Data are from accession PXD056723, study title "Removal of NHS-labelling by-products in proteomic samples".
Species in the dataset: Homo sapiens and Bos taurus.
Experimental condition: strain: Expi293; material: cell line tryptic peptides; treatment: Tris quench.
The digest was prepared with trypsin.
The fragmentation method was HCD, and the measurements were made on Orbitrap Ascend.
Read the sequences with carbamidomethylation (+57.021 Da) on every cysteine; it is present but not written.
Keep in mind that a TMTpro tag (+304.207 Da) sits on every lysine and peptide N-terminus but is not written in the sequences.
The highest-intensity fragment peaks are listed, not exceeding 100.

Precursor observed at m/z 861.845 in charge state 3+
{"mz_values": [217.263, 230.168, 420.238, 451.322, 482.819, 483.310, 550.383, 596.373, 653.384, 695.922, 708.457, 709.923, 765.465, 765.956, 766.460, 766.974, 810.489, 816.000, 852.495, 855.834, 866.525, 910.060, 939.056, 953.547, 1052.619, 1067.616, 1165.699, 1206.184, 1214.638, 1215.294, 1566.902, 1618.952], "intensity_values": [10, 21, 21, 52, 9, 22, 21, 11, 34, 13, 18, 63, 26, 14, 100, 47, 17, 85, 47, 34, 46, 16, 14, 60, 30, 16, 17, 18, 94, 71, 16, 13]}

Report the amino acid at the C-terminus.
Lysine, symbol K.

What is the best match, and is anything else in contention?
DLKPENILVTSGGTVK, probability 99%

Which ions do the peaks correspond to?
- b1, 420.238
- y1, 451.322
- b3++, 483.310
- y2, 550.383
- b5++, 596.373
- b6++, 653.384
- y4, 708.457
- b7++, 709.923
- y5, 765.465
- b8++, 766.460
- b9++, 816.000
- y6, 852.495
- precursor-H2O+++, 855.834
- b10++, 866.525
- b11++, 910.060
- y7, 953.547
- y8, 1052.619
- y9, 1165.699
- y13, 1618.952

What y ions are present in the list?
y1, y2, y4, y5, y6, y7, y8, y9 and y13.

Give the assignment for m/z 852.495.
The ion observed at m/z 852.495 is y6. It represents the last 6 residues (SGGTVK), charge 1+.

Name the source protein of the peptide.
Cyclin-dependent kinase 4 (CDK4, P11802, Homo sapiens), residues 140 to 155; number of other genes with the same peptide: 1.

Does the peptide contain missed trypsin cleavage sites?
Missed sites: 0.